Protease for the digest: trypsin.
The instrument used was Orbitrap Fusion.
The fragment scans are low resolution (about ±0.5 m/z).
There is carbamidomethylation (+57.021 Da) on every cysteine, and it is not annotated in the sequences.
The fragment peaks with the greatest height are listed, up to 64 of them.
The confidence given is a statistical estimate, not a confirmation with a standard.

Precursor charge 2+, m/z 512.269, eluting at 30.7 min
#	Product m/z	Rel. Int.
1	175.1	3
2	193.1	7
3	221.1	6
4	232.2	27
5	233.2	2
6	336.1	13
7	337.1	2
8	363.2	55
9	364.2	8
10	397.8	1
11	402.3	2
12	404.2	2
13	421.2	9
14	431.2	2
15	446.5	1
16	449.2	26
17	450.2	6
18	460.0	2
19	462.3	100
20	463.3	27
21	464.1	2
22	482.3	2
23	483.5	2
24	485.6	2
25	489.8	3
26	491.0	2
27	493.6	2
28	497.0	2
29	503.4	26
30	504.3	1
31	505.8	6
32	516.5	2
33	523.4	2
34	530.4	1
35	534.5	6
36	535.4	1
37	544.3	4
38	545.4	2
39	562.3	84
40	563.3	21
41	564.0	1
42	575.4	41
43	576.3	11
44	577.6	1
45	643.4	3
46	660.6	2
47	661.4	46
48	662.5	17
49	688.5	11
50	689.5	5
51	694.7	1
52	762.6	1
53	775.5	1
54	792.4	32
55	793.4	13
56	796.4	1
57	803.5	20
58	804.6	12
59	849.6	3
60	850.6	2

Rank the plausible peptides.
  GYDLLVMGR, confident

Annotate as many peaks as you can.
y1 at 175.1, a2 at 193.1, b2 at 221.1, y2 at 232.2, b3 at 336.1, y3 at 363.2, y3 M+1 at 364.2, a4 at 421.2, b4 at 449.2, b4 M+1 at 450.2, y4 at 462.3, y4 M+1 at 463.3, parent-H2O^2+ at 503.4, b5-H2O at 544.3, b5 at 562.3, b5 M+1 at 563.3, y5 at 575.4, y5 M+1 at 576.3, b6-H2O at 643.4, b6 at 661.4, b6 M+1 at 662.5, y6 at 688.5, y6 M+1 at 689.5, b7 at 792.4, b7 M+1 at 793.4, y7 at 803.5, y7 M+1 at 804.6